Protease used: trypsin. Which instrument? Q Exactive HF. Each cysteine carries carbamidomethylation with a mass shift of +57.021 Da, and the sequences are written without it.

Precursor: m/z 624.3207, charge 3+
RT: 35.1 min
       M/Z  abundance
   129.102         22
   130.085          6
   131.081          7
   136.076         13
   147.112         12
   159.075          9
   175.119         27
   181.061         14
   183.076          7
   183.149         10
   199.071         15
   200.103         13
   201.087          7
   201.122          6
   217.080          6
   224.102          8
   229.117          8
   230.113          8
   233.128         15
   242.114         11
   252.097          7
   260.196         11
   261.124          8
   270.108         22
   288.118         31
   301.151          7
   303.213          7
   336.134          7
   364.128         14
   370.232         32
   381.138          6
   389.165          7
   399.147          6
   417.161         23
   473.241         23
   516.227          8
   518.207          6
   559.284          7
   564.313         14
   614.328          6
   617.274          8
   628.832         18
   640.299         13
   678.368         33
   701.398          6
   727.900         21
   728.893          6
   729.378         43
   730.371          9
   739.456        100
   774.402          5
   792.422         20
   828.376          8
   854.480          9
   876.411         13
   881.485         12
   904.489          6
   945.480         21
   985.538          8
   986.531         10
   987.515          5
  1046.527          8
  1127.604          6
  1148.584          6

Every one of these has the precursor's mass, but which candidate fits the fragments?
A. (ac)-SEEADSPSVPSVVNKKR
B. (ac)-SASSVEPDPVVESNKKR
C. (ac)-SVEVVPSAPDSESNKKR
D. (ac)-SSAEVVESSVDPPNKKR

The answer is D.

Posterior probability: 0.99
Annotated peaks: y6 (739.46) | y12(2+) (678.37) | y6(2+) (370.23) | b3 (288.12) | y1 (175.12) | b4 (417.16) | b3-H2O (270.11) | y13(2+) (727.90) | y14(2+) (792.42) | y11(2+) (628.83) | b2-H2O (199.07) | y10(2+) (564.31) | int SA (159.08) | y7 (854.48) | b5 (516.23) | int EV (229.12) | int AE-H2O (183.08) | y2 (303.21) | int AE (201.09) | a4 (389.17) | int SA-CO (131.08) | b2 (217.08) | int EV-CO (201.12) | b4-H2O (399.15)